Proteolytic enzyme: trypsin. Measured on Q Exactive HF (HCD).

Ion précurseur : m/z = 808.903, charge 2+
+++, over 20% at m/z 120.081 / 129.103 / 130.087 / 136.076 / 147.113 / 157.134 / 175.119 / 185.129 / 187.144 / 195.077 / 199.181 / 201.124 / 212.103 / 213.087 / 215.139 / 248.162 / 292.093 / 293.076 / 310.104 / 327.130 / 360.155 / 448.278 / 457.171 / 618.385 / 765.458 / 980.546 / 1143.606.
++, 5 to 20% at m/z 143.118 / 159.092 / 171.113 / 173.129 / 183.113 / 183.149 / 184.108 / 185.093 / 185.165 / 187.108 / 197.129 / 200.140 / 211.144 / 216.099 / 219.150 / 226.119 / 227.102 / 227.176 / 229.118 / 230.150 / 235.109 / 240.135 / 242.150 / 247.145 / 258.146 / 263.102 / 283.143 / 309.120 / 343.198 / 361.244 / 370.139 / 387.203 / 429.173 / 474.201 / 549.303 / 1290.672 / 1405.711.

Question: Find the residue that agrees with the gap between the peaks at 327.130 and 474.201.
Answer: Taking the difference yields 147.071, in agreement with phenylalanine (F), residue mass 147.068.

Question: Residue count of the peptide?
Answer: Number of residues: 14.

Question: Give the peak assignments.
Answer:
imm(F)	120.081
y1-H2O	129.103
y1-NH3	130.087
imm(Y)	136.076
internal GL-CO	143.118
y1	147.113
internal GL	171.113
internal LS-CO	173.129
internal LS-H2O	183.113
a2	184.108
internal PD-CO	185.093
internal IT-CO	187.144
b2-NH3	195.077
internal IT-H2O	197.129
internal LS	201.124
b2	212.103
internal PD	213.087
internal IT	215.139
internal SQ	216.099
y2-H2O	230.150
internal DF-CO	235.109
internal GLS-H2O	240.135
y2	248.162
internal GLS	258.146
internal DF	263.102
b3-H2O	309.120
b3-NH3	310.104
b3	327.130
internal PDF	360.155
y3	361.244
y4	448.278
b4-NH3	457.171
b4	474.201
y6	618.385
y7	765.458
y9	980.546
y10	1143.606
y11	1290.672
y12	1405.711

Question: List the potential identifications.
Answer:
  NPDFYSQFGLSITK (secure)

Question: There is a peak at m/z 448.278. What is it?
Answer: m/z 448.278 is y4: the last 4 residues (SITK), charge 1+.

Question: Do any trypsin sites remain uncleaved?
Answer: No.